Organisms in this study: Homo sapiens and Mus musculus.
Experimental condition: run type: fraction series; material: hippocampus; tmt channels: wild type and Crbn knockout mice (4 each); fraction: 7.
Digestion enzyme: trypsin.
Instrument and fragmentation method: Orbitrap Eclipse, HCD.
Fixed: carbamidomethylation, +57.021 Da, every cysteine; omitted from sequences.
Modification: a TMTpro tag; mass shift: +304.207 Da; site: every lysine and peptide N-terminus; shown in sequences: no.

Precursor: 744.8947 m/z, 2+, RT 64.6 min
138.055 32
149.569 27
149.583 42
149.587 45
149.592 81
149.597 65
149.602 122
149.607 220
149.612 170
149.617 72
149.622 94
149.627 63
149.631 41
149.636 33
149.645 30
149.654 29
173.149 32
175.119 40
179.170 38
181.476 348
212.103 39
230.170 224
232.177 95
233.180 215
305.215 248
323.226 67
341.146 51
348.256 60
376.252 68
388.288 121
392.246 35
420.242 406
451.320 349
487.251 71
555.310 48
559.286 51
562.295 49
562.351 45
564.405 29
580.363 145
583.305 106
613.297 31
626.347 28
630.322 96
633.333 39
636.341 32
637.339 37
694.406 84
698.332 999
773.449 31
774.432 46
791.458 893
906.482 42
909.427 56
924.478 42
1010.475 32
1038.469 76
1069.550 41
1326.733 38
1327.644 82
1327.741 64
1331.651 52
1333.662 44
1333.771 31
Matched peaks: [(212.103, "internal PN"), (305.215, "cleaved tag"), (341.146, "internal PNE"), (392.246, "a(1)"), (420.242, "b(1)"), (451.320, "y(1)"), (555.310, "a(2)"), (562.351, "y(2)-H2O"), (580.363, "y(2)"), (583.305, "b(2)"), (694.406, "y(3)"), (698.332, "b(3)"), (773.449, "y(4)-H2O"), (774.432, "y(4)-NH3"), (791.458, "y(4)"), (906.482, "y(5)"), (909.427, "b(5)"), (1010.475, "a(6)"), (1038.469, "b(6)"), (1069.550, "y(6)")]
Match: DYDPNEK - high, 99%
Calculated mass: 1487.7753 Da | Error: -0.3 ppm | Intensity explained: 53%